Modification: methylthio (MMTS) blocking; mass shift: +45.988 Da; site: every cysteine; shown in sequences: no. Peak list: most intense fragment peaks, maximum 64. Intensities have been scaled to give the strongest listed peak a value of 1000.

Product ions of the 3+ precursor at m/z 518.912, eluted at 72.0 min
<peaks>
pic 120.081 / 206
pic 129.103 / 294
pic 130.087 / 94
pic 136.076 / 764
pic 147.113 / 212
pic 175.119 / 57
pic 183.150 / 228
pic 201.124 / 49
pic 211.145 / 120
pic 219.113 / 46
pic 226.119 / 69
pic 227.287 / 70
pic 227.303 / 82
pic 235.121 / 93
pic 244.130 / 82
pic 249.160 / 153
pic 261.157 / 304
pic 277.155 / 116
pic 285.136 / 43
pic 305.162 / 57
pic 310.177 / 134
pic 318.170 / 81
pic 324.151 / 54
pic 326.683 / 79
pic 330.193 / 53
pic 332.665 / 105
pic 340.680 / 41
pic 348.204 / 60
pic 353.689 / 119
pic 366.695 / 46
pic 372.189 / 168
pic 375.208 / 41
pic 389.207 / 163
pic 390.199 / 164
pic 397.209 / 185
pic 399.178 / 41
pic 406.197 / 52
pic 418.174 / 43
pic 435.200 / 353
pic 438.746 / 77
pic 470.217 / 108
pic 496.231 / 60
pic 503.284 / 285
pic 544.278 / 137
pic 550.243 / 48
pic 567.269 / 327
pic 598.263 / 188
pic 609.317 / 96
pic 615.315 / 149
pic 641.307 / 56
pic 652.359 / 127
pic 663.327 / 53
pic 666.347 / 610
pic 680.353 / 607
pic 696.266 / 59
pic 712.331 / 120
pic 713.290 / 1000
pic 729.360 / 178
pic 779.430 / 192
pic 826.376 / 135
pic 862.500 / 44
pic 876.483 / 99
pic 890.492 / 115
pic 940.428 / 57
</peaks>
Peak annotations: y1 147.11, y2 310.18, y3 397.21, y4 544.28, y5 615.32, y6 729.36, b3 435.20, b4 598.26, b5 713.29, b6 826.38, y1-H2O 129.10, y1-NH3 130.09, y6-NH3 712.33, b3-NH3 418.17, b5-NH3 696.27, imm F 120.08, imm Y 136.08
Top hit: RYDYDLNAFSYK
Est. probability: 99%
Calculated monoisotopic mass: 1553.7151 Da
Share of listed intensity explained: 42%
Cleavages seen: 9 of 11
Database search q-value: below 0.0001
Precursor neutral mass: 1553.714 Da

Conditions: The sample was prepared from Arabidopsis thaliana. Peptides were produced with trypsin as the protease. MS/MS on Orbitrap Exploris 480, fragmentation by HCD.